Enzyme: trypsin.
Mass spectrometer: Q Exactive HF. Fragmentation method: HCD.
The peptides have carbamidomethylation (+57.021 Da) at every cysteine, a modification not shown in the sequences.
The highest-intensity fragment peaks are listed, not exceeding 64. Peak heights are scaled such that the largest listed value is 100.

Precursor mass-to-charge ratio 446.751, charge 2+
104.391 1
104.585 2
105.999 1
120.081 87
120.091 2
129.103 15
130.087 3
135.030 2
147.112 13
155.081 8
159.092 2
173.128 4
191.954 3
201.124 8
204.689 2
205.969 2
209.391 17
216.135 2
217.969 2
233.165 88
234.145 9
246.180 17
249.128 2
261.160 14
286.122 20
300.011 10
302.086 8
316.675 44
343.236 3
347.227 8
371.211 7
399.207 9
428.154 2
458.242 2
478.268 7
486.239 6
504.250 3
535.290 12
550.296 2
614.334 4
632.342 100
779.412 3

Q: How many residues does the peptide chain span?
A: The peptide is 8 residues long.

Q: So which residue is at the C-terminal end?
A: Lysine, K.

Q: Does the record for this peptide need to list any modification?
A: None.

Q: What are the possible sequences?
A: FLPGMLSK
Confidence: 99%

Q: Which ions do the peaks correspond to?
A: 120.081 is Imm-F; 129.103 is y1-H2O; 130.087 is y1-NH3; 147.112 is y1; 155.081 is internal-PG; 173.128 is internal-LS-CO; 201.124 is internal-LS; 216.135 is y2-H2O; 233.165 is a2; 234.145 is y2; 261.160 is b2; 286.122 is internal-PGM; 316.675 is y6^2+; 347.227 is y3; 399.207 is internal-LPGM; 478.268 is y4; 486.239 is internal-PGMLS; 535.290 is y5; 614.334 is y6-H2O; 632.342 is y6

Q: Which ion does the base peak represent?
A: m/z 632.342 is labelled y6, which refers to the last 6 residues (PGMLSK), charge 1+.

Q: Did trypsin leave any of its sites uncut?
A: No site was missed.

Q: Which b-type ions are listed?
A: b2.